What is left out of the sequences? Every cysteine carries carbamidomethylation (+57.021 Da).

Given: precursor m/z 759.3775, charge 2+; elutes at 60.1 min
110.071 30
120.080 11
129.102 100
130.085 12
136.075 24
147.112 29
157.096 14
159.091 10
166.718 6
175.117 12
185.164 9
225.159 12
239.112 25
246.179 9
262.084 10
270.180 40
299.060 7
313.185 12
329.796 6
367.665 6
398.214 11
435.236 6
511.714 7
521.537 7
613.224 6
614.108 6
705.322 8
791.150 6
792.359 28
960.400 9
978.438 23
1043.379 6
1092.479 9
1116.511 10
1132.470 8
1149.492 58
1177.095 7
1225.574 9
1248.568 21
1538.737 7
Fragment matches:
imm H	110.07
a2+	129.10
y1-NH3+	130.09
imm Y	136.08
y1+	147.11
b2+	157.10
imm W	159.09
b3+	270.18
y4+	398.21
y7+	705.32
y8+	792.36
y9+	978.44
y10+	1092.48
y11-NH3+	1132.47
y11+	1149.49
y12+	1248.57
Possible peptides: {"GVLVGNWSGSYHGGK": "near certain"}
Elemental formula: C68H100N20O20
Theoretical neutral mass: 1516.7423 Da
Cleavages seen: 9 of 14
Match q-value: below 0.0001
Precursor neutral mass: 1516.740 Da
Residues the ladder does not order: G1-V2, G9-Y11, H12-G14

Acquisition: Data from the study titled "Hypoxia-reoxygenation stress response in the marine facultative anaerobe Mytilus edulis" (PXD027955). Sample source (organism): Mytilus edulis. The proteins were cleaved with trypsin. The measurements were made on Q Exactive.